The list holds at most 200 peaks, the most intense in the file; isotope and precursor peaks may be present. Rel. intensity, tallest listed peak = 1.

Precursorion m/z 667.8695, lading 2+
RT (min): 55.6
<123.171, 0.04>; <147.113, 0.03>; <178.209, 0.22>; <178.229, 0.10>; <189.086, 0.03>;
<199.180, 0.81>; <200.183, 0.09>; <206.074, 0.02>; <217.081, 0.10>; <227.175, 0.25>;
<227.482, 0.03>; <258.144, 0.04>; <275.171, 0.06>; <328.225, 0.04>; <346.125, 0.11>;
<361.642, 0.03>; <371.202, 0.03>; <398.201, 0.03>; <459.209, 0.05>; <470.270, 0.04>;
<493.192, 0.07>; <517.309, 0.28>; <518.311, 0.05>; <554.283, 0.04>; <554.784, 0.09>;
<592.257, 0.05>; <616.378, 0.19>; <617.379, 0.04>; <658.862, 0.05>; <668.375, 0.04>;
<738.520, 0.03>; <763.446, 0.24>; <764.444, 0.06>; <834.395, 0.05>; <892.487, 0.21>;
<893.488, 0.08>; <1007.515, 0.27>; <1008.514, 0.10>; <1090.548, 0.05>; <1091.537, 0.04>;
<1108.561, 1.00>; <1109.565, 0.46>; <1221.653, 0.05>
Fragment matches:
mz,ion
147.113,y1
189.086,internal-TD-28
199.180,a2
200.183,a2 isotope
217.081,internal-TD
227.175,b2
258.144,y2-17
275.171,y2
328.225,b3
346.125,internal-TDE
371.202,internal-K[+114.0429]Q
459.209,internal-ITDE
470.270,internal-VK[+114.0429]Q
493.192,internal-TDEF
517.309,y3
518.311,y3 isotope
554.283,b5-18
554.784,y8^2
616.378,y4
617.379,y4 isotope
658.862,parent-18^2
763.446,y5
764.444,y5 isotope
892.487,y6
893.488,y6 isotope
1007.515,y7
1008.514,y7 isotope
1090.548,y8-18
1091.537,y8-17
1108.561,y8
1109.565,y8 isotope
1221.653,y9
Proposed peptide: LITDEFVK[+114.0429]QK (confident, 99%)
Modified residues: a diglycine remnant of ubiquitin on K8; Monoisotopic mass: 1333.7242 Da; Mass error: +0.2 ppm; Intensity explained: 89%; Bonds covered: 9 of 9; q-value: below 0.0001

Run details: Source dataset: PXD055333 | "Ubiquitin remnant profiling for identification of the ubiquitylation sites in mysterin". The sample was prepared from Homo sapiens. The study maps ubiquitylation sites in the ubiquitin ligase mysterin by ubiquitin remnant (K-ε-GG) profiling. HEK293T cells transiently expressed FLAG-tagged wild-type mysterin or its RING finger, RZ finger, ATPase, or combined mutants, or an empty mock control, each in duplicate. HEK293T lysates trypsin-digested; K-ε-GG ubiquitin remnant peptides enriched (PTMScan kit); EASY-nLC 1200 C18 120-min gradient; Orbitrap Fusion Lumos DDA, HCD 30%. The sample: strain: HEK293T; material: cells; genotype: mysterin RING finger mutant (H4014N) overexpression; extract: K-ε-GG ubiquitin remnant peptide enrichment. Proteolytic enzyme: trypsin. MS instrument: Orbitrap Fusion Lumos | fragmentation: HCD.